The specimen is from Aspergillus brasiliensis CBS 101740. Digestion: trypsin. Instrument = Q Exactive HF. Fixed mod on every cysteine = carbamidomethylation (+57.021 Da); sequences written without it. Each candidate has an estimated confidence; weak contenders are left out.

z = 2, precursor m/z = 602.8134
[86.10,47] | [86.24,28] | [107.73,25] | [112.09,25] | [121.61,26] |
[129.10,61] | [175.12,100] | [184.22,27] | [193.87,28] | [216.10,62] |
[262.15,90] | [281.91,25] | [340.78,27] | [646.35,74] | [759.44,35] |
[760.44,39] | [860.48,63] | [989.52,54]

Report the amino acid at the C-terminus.
It is arginine (R).

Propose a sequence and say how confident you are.
NTETLTTTAPR
Probability: 99%

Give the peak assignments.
{"y1": 175.12, "y6": 646.35, "y7": 759.44, "y8": 860.48, "y9": 989.52, "b2": 216.10, "immonium L/I": 86.10, "immonium R-17": 112.09}

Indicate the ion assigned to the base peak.
m/z 175.12 is assigned as y1, that is, the last residue (R), charge 1+.

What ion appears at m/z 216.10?
At m/z 216.10 the ion is b2, which denotes the first 2 residues (NT), charge 1+.